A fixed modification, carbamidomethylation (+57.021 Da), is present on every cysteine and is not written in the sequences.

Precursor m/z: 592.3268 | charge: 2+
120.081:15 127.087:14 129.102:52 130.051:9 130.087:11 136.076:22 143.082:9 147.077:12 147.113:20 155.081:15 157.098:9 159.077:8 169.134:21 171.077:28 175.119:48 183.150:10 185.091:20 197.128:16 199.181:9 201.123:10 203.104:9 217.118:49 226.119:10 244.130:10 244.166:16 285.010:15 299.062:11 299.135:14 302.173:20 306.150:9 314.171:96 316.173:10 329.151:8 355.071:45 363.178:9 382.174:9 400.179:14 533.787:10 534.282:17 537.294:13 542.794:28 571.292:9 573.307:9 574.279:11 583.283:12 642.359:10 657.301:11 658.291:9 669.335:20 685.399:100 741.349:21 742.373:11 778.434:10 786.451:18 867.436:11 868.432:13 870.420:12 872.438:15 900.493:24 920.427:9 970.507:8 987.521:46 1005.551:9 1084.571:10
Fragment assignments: y1 = 175.119 | y7 = 685.399 | y8 = 786.451 | y9 = 900.493 | y10 = 987.521 | y11 = 1084.571 | y11(2+) = 542.794 | b2 = 197.128 | y10-NH3 = 970.507 | y11-H2O(2+) = 533.787 | y11-NH3(2+) = 534.282 | a2 = 169.134 | int(PSN) = 299.135
Likeliest peptide: VPSNTPAAISAR
Posterior probability: 0.99
Modified residues: none
Chemical formula: C50H86N16O17
Calculated mass: 1182.6357 Da
Error: +2.8 ppm
Matched intensity: 30%
Neutral mass: 1182.639 Da

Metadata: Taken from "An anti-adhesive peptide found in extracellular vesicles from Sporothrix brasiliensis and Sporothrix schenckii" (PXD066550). Sample source (organism): Sporothrix sp. Protein cleavage by trypsin. Acquired on Orbitrap Exploris 480 with HCD.